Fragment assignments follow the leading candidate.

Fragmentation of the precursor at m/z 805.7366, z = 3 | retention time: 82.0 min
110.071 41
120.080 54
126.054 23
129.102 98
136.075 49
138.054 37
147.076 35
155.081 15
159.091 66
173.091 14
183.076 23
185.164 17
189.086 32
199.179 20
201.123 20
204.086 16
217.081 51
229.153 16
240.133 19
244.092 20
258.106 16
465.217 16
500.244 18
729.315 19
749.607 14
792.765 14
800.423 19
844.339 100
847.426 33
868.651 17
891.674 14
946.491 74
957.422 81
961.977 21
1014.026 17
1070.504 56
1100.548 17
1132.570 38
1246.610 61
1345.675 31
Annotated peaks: 147.076 y2 | 847.426 y8 | 946.491 y9 | 1132.570 y10 | 1246.610 y11 | 1345.675 y12 | 500.244 b5 | 729.315 b7 | 844.339 b8 | 957.422 b9 | 1070.504 b10 | 258.106 y3-H2O | 189.086 int SE-CO | 201.123 int LS | 217.081 int SE | 159.091 Imm-W
Best match: DGQKANDDIIVNWVNRTLSEAG
Conf.: high, 90%
Mods: none
Elemental formula: C102H163N31O37
Error: +2.2 ppm
Share of listed intensity explained: 54%
From protein: Plastin-3 (PLS3, P13797)
Organism: Homo sapiens
Order taken from the database: D1-A5, N6-D7, N15-E20, A21-G22

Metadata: Species sampled: Homo sapiens. Sample conditions: material: tumor tissue; clinical group: clear cell renal cell carcinoma; extract: HLA class II peptides (Tü39 and L243 immunoprecipitation). Undigested sample; no protease applied. MS instrument: LTQ Orbitrap | fragmentation: HCD.